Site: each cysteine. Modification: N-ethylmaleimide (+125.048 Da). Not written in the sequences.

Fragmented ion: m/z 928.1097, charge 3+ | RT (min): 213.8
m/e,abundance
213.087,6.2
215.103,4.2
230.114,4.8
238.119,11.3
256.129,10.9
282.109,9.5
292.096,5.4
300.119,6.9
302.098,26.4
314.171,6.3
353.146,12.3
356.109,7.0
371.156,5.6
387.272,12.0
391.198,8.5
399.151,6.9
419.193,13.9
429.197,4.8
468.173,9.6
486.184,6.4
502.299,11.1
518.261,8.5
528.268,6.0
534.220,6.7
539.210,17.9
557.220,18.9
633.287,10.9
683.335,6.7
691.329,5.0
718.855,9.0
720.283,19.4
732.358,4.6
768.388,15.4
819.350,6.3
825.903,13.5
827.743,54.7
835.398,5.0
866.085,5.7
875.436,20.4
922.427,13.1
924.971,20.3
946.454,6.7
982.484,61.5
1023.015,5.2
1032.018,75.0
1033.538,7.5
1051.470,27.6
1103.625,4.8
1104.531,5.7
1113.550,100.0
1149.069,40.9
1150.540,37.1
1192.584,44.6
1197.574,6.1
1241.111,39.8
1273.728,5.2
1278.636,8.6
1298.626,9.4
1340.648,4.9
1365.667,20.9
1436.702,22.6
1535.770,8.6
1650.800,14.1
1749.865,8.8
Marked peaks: y3 +LVR at 387.272 | y4 +D at 502.299 | y6 +W[Dioxidation]D at 835.398 | y7 +S at 922.427 | y8 +E at 1051.470 | y9 +V at 1150.540 | y10 +K at 1278.636 | y11 +S at 1365.667 | y11 2+ at 683.335 | y12 +A at 1436.702 | y12 2+ at 718.855 | y13 +V at 1535.770 | y13 2+ at 768.388 | y14 +D at 1650.800 | y14 2+ at 825.903 | y15 +V at 1749.865 | y15 2+ at 875.436 | y16 2+ +V at 924.971 | y17 2+ +D at 982.484 | y18 2+ +V at 1032.018 | y19 2+ +Y at 1113.550 | y20 2+ +A at 1149.069 | y21 2+ +S at 1192.584 | y22 2+ +P at 1241.111 | y22 3+ at 827.743 | y23 2+ +D at 1298.626 | y23 3+ at 866.085 | b3 +ADD at 302.098 | b4 +P at 399.151 | b5 +S at 486.184 | b6 +A at 557.220 | b7 +Y at 720.283 | b8 +V at 819.350 | y18-H2O 2+ at 1023.015 | b5-H2O at 468.173 | b6-H2O at 539.210 | a4 at 371.156 | internal DP at 213.087 | internal VD at 215.103 | internal PSA-H2O at 238.119 | internal PSA at 256.129 | internal DPS-H2O at 282.109 | internal DPS at 300.119 | internal VDV at 314.171 | internal PSAY at 419.193 | internal DVVD at 429.197 | internal PSAYV at 518.261 | internal VESW[Dioxidation] at 534.220 | internal PSAYVD at 633.287
ID: ADDPSAYVDVVDVASKVESW[Dioxidation]DDLVR, good
PTMs: dioxidation on W20; Calculated mass: 2781.2981 Da; Precursor mass error: +3.3 ppm; Cleavages seen: 20 of 24; Protein's organism: Drosophila melanogaster; Measured neutral mass: 2781.307 Da

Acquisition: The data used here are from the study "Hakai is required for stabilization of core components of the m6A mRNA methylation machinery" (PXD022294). Biological source: Drosophila melanogaster. Proteins were digested with trypsin. Fragmentation was carried out by HCD, with Q Exactive Plus as the instrument.